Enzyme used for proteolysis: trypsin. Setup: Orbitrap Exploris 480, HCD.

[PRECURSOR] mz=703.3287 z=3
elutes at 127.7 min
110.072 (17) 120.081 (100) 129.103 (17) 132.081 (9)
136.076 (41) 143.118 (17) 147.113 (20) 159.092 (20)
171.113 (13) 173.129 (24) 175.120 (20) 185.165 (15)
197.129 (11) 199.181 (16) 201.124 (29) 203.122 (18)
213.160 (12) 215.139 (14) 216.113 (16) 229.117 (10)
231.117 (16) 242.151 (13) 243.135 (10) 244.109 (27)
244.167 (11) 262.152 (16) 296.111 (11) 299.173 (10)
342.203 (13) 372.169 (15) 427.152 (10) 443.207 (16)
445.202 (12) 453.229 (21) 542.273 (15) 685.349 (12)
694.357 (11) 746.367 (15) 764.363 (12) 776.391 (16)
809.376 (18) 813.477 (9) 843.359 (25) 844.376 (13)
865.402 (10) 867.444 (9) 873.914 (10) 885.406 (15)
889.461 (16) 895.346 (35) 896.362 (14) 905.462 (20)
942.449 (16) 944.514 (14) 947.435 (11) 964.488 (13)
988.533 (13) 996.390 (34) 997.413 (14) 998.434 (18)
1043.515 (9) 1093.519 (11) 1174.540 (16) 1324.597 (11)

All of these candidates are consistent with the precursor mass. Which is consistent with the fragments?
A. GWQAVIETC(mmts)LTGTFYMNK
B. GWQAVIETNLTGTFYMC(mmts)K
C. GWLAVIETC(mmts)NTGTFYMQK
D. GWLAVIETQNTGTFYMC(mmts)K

Candidate B: GWQAVIETNLTGTFYMC(mmts)K.

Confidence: confident, 99%
Annotated peaks:
  120.081 imm(F)
  136.076 imm(Y)
  895.346 y7
  996.390 y8
  244.109 b2
  159.092 imm(W)
  147.113 y1
  129.103 y1-H2O
  216.113 a2
  443.207 b4
  542.273 b5
  372.169 b3
  342.203 internal VIE
  1324.597 y11
  296.111 y2
  299.173 internal QAV
  427.152 y3
  867.444 b8-H2O